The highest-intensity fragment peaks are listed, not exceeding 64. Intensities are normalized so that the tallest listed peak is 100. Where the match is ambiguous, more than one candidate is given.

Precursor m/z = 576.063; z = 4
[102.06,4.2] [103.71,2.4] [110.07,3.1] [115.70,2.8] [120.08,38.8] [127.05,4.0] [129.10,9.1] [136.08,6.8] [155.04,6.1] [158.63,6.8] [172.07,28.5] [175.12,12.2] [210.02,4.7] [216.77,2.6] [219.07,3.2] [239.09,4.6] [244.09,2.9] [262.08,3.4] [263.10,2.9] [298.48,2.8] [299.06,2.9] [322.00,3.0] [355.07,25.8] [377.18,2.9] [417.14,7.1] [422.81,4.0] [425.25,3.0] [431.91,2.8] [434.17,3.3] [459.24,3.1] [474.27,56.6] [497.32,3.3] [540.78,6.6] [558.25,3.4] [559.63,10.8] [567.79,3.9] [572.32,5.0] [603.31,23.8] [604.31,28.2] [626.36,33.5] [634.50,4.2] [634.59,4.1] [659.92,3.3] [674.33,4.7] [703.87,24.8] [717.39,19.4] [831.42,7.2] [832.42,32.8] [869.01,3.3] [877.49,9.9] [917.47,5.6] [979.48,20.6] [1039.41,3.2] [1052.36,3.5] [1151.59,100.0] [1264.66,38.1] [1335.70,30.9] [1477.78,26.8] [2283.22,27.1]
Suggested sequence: RIINEPTAAALAYGLDKGTGNR [90%]
Elemental formula: C99H165N31O32
Calculated mass: 2300.2237 Da
Source protein: Chaperone protein DnaK (dnaK, P0A6Z0)
Protein positions: 167-188
Protein's organism: Escherichia coli
Residues whose order the peaks leave open: R1-N4, P6-T7, G14-N21
What each peak is: 102.06 (immonium E), 136.08 (immonium Y), 172.07 (GN internal), 175.12 (y1), 244.09 (NE internal), 459.24 (y9 2+), 497.32 (b4), 540.78 (y10 2+), 567.79 (y11-NH3 2+), 626.36 (b5), 703.87 (y14 2+), 877.49 (b8-H2O), 917.47 (y9), 1151.59 (y11), 1264.66 (y12), 1335.70 (y13), 1477.78 (y15)

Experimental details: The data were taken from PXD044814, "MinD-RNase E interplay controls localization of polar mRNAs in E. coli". Sampled organism(s): Escherichia coli. Conditions of this sample: strain: chi1488 (minicell-producing); material: minicells (cell poles); extract: anti-GFP pull-down of MS2-GFP-bound RNA, on-bead tryptic digest. Digestion protease: trypsin. Spectra were acquired on Q Exactive Plus. Multiply charged fragments may be listed at their singly charged m/z, since the data were charge-deconvoluted.